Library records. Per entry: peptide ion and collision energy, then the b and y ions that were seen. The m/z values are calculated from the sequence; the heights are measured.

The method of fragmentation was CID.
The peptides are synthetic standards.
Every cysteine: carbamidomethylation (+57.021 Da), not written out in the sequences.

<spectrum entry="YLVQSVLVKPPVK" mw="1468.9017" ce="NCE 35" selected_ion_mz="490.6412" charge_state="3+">
<data>
  <Peak mz="597.384" intensity="100" annotation="y11(2+)"/>
  <Peak mz="547.850" intensity="13" annotation="y10(2+)"/>
  <Peak mz="277.155" intensity="11" annotation="b2"/>
  <Peak mz="653.926" intensity="9" annotation="y12(2+)"/>
  <Peak mz="483.821" intensity="3" annotation="y9(2+)"/>
  <Peak mz="376.223" intensity="2" annotation="b3"/>
  <Peak mz="440.287" intensity="2" annotation="y4"/>
  <Peak mz="390.771" intensity="1" annotation="y7(2+)"/>
  <Peak mz="667.450" intensity="1" annotation="y6"/>
  <Peak mz="780.534" intensity="1" annotation="y7"/>
</data>
</spectrum>

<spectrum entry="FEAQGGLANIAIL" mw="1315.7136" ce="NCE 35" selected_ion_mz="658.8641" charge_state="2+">
<data>
  <Peak mz="1072.542" intensity="100" annotation="b11"/>
  <Peak mz="614.387" intensity="33" annotation="y6"/>
  <Peak mz="703.341" intensity="29" annotation="b7"/>
  <Peak mz="1001.505" intensity="19" annotation="b10"/>
  <Peak mz="543.350" intensity="17" annotation="y5"/>
  <Peak mz="774.378" intensity="17" annotation="b8"/>
  <Peak mz="245.186" intensity="13" annotation="y2"/>
  <Peak mz="841.514" intensity="13" annotation="y9"/>
  <Peak mz="476.214" intensity="12" annotation="b4"/>
  <Peak mz="1185.626" intensity="12" annotation="b12"/>
  <Peak mz="888.421" intensity="10" annotation="b9"/>
  <Peak mz="316.223" intensity="8" annotation="y3"/>
  <Peak mz="277.118" intensity="6" annotation="b2"/>
  <Peak mz="348.155" intensity="6" annotation="b3"/>
  <Peak mz="429.307" intensity="6" annotation="y4"/>
  <Peak mz="590.257" intensity="6" annotation="b6"/>
  <Peak mz="727.471" intensity="6" annotation="y7"/>
  <Peak mz="969.573" intensity="6" annotation="y10"/>
  <Peak mz="784.493" intensity="4" annotation="y8"/>
  <Peak mz="533.235" intensity="2" annotation="b5"/>
</data>
</spectrum>

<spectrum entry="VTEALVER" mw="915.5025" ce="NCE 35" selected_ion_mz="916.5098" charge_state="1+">
<data>
  <Peak mz="587.351" intensity="100" annotation="y5"/>
  <Peak mz="514.287" intensity="16" annotation="b5"/>
  <Peak mz="401.203" intensity="8" annotation="b4"/>
  <Peak mz="716.394" intensity="6" annotation="y6"/>
  <Peak mz="613.356" intensity="5" annotation="b6"/>
  <Peak mz="516.314" intensity="4" annotation="y4"/>
  <Peak mz="403.230" intensity="3" annotation="y3"/>
  <Peak mz="817.441" intensity="3" annotation="y7"/>
  <Peak mz="742.398" intensity="2" annotation="b7"/>
  <Peak mz="304.162" intensity="1" annotation="y2"/>
  <Peak mz="330.166" intensity="1" annotation="b3"/>
</data>
</spectrum>

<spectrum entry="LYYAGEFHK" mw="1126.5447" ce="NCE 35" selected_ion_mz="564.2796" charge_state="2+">
<data>
  <Peak mz="851.405" intensity="100" annotation="y7"/>
  <Peak mz="688.341" intensity="38" annotation="y6"/>
  <Peak mz="426.206" intensity="37" annotation="y7(2+)"/>
  <Peak mz="617.304" intensity="31" annotation="y5"/>
  <Peak mz="277.155" intensity="26" annotation="b2"/>
  <Peak mz="507.738" intensity="20" annotation="y8(2+)"/>
  <Peak mz="440.218" intensity="15" annotation="b3"/>
  <Peak mz="981.446" intensity="8" annotation="b8"/>
  <Peak mz="431.240" intensity="6" annotation="y3"/>
  <Peak mz="511.255" intensity="5" annotation="b4"/>
  <Peak mz="1014.468" intensity="4" annotation="y8"/>
  <Peak mz="697.319" intensity="2" annotation="b6"/>
  <Peak mz="284.172" intensity="1" annotation="y2"/>
  <Peak mz="844.388" intensity="1" annotation="b7"/>
</data>
</spectrum>

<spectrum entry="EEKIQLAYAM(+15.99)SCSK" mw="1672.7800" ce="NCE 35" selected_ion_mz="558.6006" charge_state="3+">
<data>
  <Peak mz="862.343" intensity="100" annotation="y7"/>
  <Peak mz="699.280" intensity="78" annotation="y6"/>
  <Peak mz="431.675" intensity="69" annotation="y7(2+)"/>
  <Peak mz="628.243" intensity="55" annotation="y5"/>
  <Peak mz="481.208" intensity="42" annotation="y4"/>
  <Peak mz="523.779" intensity="30" annotation="b9(2+)"/>
  <Peak mz="350.144" intensity="27" annotation="y6(2+)"/>
  <Peak mz="467.194" intensity="25" annotation="y8(2+)"/>
  <Peak mz="406.729" intensity="22" annotation="b7(2+)"/>
  <Peak mz="488.261" intensity="18" annotation="b8(2+)"/>
  <Peak mz="933.380" intensity="11" annotation="y8"/>
  <Peak mz="812.451" intensity="10" annotation="b7"/>
  <Peak mz="394.175" intensity="9" annotation="y3"/>
  <Peak mz="708.355" intensity="9" annotation="y12(2+)"/>
  <Peak mz="764.345" intensity="8" annotation="b13(2+)"/>
  <Peak mz="597.297" intensity="7" annotation="b10(2+)"/>
  <Peak mz="720.828" intensity="6" annotation="b12(2+)"/>
  <Peak mz="741.414" intensity="5" annotation="b6"/>
  <Peak mz="234.145" intensity="4" annotation="y2"/>
  <Peak mz="314.625" intensity="4" annotation="y5(2+)"/>
  <Peak mz="387.187" intensity="4" annotation="b3"/>
  <Peak mz="371.211" intensity="3" annotation="b6(2+)"/>
  <Peak mz="500.271" intensity="3" annotation="b4"/>
  <Peak mz="640.813" intensity="3" annotation="b11(2+)"/>
  <Peak mz="772.876" intensity="3" annotation="y13(2+)"/>
  <Peak mz="975.515" intensity="3" annotation="b8"/>
  <Peak mz="241.107" intensity="2" annotation="y4(2+)"/>
  <Peak mz="259.092" intensity="2" annotation="b2"/>
  <Peak mz="587.765" intensity="2" annotation="y10(2+)"/>
  <Peak mz="1046.464" intensity="2" annotation="y9"/>
</data>
</spectrum>

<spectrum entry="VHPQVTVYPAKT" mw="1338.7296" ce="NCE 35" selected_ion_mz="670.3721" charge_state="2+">
<data>
  <Peak mz="1103.609" intensity="100" annotation="y10"/>
  <Peak mz="237.135" intensity="26" annotation="b2"/>
  <Peak mz="620.838" intensity="19" annotation="y11(2+)"/>
  <Peak mz="924.494" intensity="19" annotation="b8"/>
  <Peak mz="552.308" intensity="16" annotation="y10(2+)"/>
  <Peak mz="579.314" intensity="8" annotation="y5"/>
  <Peak mz="662.362" intensity="8" annotation="b6"/>
  <Peak mz="1092.584" intensity="7" annotation="b10"/>
  <Peak mz="610.843" intensity="6" annotation="b11(2+)"/>
  <Peak mz="761.430" intensity="6" annotation="b7"/>
  <Peak mz="416.250" intensity="5" annotation="y4"/>
  <Peak mz="561.314" intensity="4" annotation="b5"/>
  <Peak mz="878.498" intensity="4" annotation="y8"/>
  <Peak mz="503.782" intensity="3" annotation="y9(2+)"/>
  <Peak mz="779.430" intensity="3" annotation="y7"/>
  <Peak mz="462.246" intensity="2" annotation="b4"/>
  <Peak mz="511.277" intensity="2" annotation="b9(2+)"/>
  <Peak mz="546.795" intensity="2" annotation="b10(2+)"/>
  <Peak mz="1006.557" intensity="2" annotation="y9"/>
  <Peak mz="390.219" intensity="1" annotation="y7(2+)"/>
</data>
</spectrum>